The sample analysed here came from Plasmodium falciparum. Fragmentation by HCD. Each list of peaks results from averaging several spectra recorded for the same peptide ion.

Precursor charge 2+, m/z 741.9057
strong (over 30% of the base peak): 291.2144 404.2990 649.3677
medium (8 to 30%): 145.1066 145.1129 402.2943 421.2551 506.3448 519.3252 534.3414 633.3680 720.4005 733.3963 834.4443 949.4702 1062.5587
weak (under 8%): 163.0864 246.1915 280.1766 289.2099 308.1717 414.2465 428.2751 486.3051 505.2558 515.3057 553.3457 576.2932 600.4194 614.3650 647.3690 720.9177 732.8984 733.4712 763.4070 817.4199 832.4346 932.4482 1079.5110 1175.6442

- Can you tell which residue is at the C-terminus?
  That is lysine (K).

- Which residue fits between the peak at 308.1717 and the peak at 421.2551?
  Spacing 113.0834 -> leucine or isoleucine (L/I), residue mass 113.0841.

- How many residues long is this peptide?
  It has 10 residues.

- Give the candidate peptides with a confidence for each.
  [+144.1021]-YLLDNSNDIK[+144.1021]
Estimated confidence: 0.99

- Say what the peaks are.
  145.1066 [whole tag], 280.1766 [a1], 291.2144 [y1], 308.1717 [b1], 404.2990 [y2], 421.2551 [b2], 506.3448 [a3], 519.3252 [y3], 534.3414 [b3], 633.3680 [y4], 649.3677 [b4], 720.4005 [y5], 732.8984 [precursor-H2O++], 733.3963 [precursor-NH3++], 763.4070 [b5], 817.4199 [y6-NH3], 832.4346 [b6-H2O], 834.4443 [y6], 932.4482 [y7-NH3], 949.4702 [y7], 1062.5587 [y8], 1079.5110 [b8], 1175.6442 [y9]

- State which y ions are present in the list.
  y1, y2, y3, y4, y5, y6, y7, y8 and y9.

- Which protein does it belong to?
  High molecular weight rhoptry protein 2 (RhopH2, C0H571), residues 159 to 168.